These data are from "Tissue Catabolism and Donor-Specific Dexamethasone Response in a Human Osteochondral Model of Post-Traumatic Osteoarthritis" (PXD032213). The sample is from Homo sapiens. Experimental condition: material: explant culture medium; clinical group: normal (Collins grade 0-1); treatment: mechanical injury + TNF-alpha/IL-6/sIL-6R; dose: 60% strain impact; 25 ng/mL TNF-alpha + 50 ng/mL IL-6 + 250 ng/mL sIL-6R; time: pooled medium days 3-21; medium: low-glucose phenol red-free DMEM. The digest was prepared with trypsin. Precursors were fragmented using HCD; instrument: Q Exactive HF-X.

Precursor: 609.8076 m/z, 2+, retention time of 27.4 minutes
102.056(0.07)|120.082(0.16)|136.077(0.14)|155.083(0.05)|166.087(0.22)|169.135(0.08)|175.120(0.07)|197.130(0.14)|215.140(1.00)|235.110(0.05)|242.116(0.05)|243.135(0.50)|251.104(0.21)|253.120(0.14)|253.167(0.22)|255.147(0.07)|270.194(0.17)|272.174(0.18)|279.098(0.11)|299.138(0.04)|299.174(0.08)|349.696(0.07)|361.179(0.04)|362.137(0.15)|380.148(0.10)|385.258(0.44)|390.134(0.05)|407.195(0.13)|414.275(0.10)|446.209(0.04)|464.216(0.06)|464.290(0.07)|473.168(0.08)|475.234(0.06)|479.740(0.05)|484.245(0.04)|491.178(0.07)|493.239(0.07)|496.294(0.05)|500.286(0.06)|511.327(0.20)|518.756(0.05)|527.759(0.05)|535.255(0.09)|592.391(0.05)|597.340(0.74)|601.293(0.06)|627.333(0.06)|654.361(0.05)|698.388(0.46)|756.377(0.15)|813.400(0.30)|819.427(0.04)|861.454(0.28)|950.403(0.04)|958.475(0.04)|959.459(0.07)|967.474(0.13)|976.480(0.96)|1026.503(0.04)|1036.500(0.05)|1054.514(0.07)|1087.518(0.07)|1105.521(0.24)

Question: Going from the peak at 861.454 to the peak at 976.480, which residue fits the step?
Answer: Measured gap 115.026 versus residue mass 115.027: a match to asparagine (N) with deamidation.

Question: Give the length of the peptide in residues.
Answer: The peptide is 10 residues long.

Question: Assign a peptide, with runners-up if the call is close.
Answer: IEN(deam)YTPDLPR
P(correct): 0.99
Other possibilities: nothing close

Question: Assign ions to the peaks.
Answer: 175.120 [y1] | 272.174 [y2] | 385.258 [y3] | 500.286 [y4] | 597.340 [y5] | 299.174 [y5^2+] | 698.388 [y6] | 349.696 [y6^2+] | 861.454 [y7] | 976.480 [y8] | 1105.521 [y9] | 243.135 [b2] | 255.147 [y2-17] | 958.475 [y8-18] | 959.459 [y8-17] | 479.740 [y8-18^2+] | 1087.518 [y9-18] | 215.140 [a2] | 601.293 [p-17^2+] | 251.104 [internal-N(deam)Y-28] | 279.098 [internal-N(deam)Y] | 362.137 [internal-N(deam)YT-18] | 380.148 [internal-N(deam)YT] | 102.056 [imm E] | 136.077 [imm Y]

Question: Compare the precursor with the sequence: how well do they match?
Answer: The computed m/z is 609.8037; the error is therefore +6.4 ppm.

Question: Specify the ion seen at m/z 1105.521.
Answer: The signal at m/z 1105.521 corresponds to y9, namely the last 9 residues (ENYTPDLPR), charge 1+.

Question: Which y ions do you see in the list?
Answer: y1, y2, y3, y4, y5, y6, y7, y8 and y9.

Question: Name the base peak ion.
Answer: The ion a2 accounts for m/z 215.140: the first 2 residues (IE), charge 1+, minus CO.